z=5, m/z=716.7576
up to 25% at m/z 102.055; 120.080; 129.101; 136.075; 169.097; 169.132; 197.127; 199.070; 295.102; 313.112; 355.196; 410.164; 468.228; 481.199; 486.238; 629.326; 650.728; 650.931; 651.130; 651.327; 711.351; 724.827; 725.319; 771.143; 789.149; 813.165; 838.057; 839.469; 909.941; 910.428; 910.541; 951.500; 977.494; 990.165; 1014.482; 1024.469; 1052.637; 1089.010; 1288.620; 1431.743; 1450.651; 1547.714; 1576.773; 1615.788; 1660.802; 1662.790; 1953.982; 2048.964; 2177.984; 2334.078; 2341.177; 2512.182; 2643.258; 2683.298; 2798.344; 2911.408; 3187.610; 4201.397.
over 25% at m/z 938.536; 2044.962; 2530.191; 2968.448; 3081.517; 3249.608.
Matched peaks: 2683.298 = y22, 2798.344 = y23, 2911.408 = y24, 2968.448 = y25, 990.165 = y25^3, 3081.517 = y26, 1576.773 = y27^2, 3249.608 = y28, 650.728 = y28^5, 129.101 = y1-H2O, 199.070 = b2-H2O, 313.112 = b3-H2O, 410.164 = b4-H2O, 481.199 = b5-H2O, 102.055 = a1, 136.075 = Y immonium, 650.931 = y28^5 iso1, 651.130 = y28^5 iso2, 651.327 = y28^5 iso3
Candidates, best first: {"ESNPALGIDC(cam)LHK(cr)GSNDM(ox)QYQHVIETLIGKK": 0.25}
Precursor neutral mass: 3578.752 Da

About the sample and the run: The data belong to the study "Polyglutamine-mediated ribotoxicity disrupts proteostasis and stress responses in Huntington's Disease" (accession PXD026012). Species listed for the study: Homo sapiens and Mus musculus. Conditions of this sample: method: HCD, Orbitrap MS/MS peak list (MaxQuant). Proteolysis was carried out with trypsin. Charge deconvolution was applied to those fragments whose charge was readable.